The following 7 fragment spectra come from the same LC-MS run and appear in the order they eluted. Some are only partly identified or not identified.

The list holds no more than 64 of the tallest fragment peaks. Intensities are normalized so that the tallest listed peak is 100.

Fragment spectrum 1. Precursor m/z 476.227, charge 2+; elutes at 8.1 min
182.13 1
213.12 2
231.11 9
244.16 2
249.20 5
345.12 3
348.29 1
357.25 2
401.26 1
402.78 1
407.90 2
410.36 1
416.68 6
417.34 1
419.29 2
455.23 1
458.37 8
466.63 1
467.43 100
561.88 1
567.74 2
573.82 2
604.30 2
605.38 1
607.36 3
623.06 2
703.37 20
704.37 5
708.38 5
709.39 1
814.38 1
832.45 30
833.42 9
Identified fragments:
- 467.43: precursor-H2O^2+
- 832.45: b8
- 703.37: b7
- 231.11: y2-H2O
- 833.42: b8 iso1
- 704.37: b7 iso1
- 249.20: y2
- 708.38: y6
- 345.12: b4
- 607.36: y5
- 604.30: b6
- 419.29: y7^2+
- 709.39: y6 iso1
- 605.38: b6 iso1
Top hit: GGETKMVET
Confidence: confident
Neutral mass: 950.439 Da

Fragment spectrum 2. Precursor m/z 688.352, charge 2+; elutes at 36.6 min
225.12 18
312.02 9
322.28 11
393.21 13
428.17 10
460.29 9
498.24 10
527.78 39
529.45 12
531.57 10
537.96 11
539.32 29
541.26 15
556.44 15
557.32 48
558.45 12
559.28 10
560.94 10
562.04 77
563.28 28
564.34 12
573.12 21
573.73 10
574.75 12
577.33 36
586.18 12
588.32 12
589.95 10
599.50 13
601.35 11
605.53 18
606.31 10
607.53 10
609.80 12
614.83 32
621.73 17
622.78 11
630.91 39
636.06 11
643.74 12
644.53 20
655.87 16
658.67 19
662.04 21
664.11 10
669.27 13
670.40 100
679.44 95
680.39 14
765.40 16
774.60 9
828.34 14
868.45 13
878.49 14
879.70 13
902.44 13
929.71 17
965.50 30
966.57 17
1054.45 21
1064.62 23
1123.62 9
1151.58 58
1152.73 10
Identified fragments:
- 679.44: precursor-H2O^2+
- 1151.58: y11
- 527.78: b10^2+
- 577.33: b11^2+
- 965.50: y9
- 1064.62: y10
- 1054.45: b10
- 225.12: b2
- 966.57: y9 iso1
- 765.40: y7
- 878.49: y8
- 868.45: b8
- 393.21: b4-H2O
- 322.28: y3
- 1152.73: y11 iso1
- 498.24: b5
- 312.02: b3
Top hit: SHSVSLTRGEVGF
Confidence: confident
Neutral mass: 1374.689 Da

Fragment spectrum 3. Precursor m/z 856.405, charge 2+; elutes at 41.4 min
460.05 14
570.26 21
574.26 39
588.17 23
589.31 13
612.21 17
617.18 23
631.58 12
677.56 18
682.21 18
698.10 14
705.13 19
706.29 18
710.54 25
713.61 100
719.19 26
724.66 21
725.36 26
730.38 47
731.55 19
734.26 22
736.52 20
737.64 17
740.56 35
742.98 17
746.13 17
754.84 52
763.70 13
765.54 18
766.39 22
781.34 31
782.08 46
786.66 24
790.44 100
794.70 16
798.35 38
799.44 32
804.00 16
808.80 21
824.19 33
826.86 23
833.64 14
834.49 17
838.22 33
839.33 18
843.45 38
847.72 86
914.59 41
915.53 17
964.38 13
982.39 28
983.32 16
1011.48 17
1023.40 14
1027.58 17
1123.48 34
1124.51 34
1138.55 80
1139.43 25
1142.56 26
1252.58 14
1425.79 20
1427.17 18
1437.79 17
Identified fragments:
- 713.61: y15^2+
- 790.44: b17^2+ or y17-H2O^2+
- 847.72: precursor-H2O^2+
- 1138.55: b11
- 754.84: b16^2+
- 730.38: y8
- 914.59: y10
- 574.26: y7
- 798.35: b8
- 843.45: y9
- 781.34: b8-NH3
- 982.39: b10
- 1142.56: y12
- 1139.43: b11 iso1
- 570.26: b6
- 1425.79: y15
- 731.55: y8 iso1
- 915.53: y10 iso1
- 1437.79: b15
- 1027.58: y11
- 983.32: b10 iso1
- 1252.58: b13
- 964.38: b10-H2O
Top hit: NGDPADDLALRGGGQAAN
Confidence: confident
Neutral mass: 1710.795 Da

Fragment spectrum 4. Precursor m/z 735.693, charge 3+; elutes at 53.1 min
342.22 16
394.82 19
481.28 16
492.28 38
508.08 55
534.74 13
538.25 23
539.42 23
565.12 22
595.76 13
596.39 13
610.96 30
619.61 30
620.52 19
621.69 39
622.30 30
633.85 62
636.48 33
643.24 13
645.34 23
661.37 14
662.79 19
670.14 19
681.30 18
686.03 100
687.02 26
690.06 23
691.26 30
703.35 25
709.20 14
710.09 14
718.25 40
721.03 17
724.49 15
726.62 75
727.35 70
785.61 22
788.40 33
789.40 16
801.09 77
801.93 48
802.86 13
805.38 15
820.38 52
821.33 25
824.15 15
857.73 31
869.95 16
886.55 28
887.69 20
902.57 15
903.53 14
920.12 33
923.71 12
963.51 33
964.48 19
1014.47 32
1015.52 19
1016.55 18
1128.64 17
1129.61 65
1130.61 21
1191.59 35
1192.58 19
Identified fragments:
- 801.09: y15^2+
- 621.69: y11^2+
- 492.28: y4
- 1191.59: b11
- 788.40: y7
- 963.51: b9
- 1014.47: y9
- 857.73: b16^2+
- 691.26: y6
- 964.48: b9 iso1
- 1015.52: y9 iso1
- 1192.58: b11 iso1
- 789.40: y7 iso1
- 805.38: b7
- 709.20: b13^2+
- 596.39: b11^2+
Top hit: SPEKYVTSAPMPEPQAPGRY
Confidence: fairly confident
Neutral mass: 2204.057 Da

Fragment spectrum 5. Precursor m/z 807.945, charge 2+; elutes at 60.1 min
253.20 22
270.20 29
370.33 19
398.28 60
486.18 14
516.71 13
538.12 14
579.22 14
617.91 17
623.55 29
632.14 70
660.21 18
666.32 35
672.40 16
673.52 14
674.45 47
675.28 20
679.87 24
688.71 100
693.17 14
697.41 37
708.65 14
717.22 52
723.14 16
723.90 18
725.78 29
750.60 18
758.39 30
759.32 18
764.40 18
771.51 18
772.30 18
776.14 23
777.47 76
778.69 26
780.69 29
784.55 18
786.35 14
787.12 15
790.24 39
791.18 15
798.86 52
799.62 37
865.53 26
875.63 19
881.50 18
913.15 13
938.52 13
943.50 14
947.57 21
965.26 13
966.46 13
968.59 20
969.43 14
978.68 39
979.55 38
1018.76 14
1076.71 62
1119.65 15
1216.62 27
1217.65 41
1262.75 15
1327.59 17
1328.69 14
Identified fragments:
- 688.71: b12^2+
- 777.47: b7
- 632.14: b11^2+
- 1076.71: b10
- 398.28: b3
- 798.86: precursor-H2O^2+
- 270.20: b2
- 1216.62: y11
- 253.20: b2-NH3
- 947.57: b9
- 370.33: a3
- 1119.65: y10
- 1262.75: b11
Top hit: IRQPPGKGLEWIGY as its M+1 isotope
Confidence: confident
Neutral mass: 1613.875 Da (M+1 peak)

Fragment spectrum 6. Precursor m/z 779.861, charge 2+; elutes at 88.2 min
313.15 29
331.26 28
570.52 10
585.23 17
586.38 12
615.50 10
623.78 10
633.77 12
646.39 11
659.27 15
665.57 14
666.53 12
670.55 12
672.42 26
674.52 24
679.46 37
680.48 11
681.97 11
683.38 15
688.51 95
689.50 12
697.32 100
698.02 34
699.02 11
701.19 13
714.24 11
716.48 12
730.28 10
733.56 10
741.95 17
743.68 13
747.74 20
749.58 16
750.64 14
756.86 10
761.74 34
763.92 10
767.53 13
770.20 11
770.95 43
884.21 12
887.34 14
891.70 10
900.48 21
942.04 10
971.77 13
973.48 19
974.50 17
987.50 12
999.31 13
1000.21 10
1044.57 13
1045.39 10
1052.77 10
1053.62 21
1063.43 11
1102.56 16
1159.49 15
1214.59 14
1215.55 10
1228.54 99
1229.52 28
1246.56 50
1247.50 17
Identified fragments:
- 697.32: b12^2+
- 1228.54: b11-H2O
- 1246.56: b11
- 770.95: precursor-H2O^2+
- 313.15: y2
- 973.48: b8
- 1247.50: b11 iso1
- 1159.49: b10
Top hit: TIKESDWLGESM(ox)F
Confidence: leaning
Alternatives: TIKESDWLGQ(deam)SM(ox)F - doubtful; KTTPPM(ox)LDSDGSFF - doubtful
Neutral mass: 1557.707 Da

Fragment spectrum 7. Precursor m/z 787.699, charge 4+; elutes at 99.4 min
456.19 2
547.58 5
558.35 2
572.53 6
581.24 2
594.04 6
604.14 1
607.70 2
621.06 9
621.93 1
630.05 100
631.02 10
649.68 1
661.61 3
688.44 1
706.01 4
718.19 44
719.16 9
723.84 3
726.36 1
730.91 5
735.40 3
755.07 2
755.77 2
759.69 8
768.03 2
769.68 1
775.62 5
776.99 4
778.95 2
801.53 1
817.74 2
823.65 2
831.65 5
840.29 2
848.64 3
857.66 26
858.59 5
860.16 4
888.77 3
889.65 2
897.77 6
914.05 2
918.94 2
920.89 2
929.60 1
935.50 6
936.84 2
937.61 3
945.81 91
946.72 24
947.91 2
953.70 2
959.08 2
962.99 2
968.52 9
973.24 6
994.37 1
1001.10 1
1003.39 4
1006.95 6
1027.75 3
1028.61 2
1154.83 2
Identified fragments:
- 630.05: b11^2+
- 945.81: y16^2+
- 718.19: y12^2+
- 857.66: b15^2+
- 621.06: b11-H2O^2+
- 775.62: y13^2+
- 937.61: y8
Top hit: ITSRIIRSSEDPNEDIVERNIRIIVPL
Confidence: fairly confident
Neutral mass: 3146.767 Da

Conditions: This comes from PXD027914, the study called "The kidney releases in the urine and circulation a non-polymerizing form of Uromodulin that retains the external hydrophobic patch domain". Sampled organism(s): Homo sapiens. Conditions of this sample: method: Orbitrap Fusion Lumos, chymotrypsin digest, CID. The digest was prepared with chymotrypsin. Fragmentation mode: CID. Expect fragment mass errors of up to 0.5 m/z.